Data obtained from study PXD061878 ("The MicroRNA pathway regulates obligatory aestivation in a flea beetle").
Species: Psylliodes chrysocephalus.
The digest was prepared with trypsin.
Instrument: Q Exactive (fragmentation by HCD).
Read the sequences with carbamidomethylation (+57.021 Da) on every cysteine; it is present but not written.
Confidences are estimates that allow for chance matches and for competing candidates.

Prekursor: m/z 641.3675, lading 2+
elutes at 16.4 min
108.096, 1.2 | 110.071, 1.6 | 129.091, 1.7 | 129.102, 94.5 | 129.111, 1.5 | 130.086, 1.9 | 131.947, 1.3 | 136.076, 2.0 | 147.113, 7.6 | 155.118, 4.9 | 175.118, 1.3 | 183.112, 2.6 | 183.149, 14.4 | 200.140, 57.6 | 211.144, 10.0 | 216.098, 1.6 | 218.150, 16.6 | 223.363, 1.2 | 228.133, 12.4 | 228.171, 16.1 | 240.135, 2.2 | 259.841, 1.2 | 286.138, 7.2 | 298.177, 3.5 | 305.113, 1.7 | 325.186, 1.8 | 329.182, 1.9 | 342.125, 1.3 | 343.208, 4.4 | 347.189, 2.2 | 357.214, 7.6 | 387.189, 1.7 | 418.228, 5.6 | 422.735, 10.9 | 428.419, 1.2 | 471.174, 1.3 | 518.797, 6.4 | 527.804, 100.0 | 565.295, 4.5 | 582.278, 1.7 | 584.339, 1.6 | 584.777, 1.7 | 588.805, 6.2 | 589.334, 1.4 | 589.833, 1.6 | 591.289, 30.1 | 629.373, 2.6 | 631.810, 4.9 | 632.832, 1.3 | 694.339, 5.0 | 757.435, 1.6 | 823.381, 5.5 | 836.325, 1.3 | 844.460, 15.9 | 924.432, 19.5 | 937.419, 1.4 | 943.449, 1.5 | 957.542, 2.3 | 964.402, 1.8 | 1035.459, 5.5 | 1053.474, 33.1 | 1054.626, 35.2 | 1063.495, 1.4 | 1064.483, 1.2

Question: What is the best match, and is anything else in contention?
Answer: NIPISQTGKPAR
Match probability: 0.99

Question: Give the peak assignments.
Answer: 175.12: y1 | 200.14: a2 | 228.13: b2 | 298.18: int. PIS | 325.19: b3 | 329.18: int. ISQ | 343.21: y3 | 422.74: y8(2+) | 518.80: b10(2+) | 527.80: y10(2+) | 584.34: y11(2+) | 629.37: y6 | 757.44: y7 | 844.46: y8 | 957.54: y9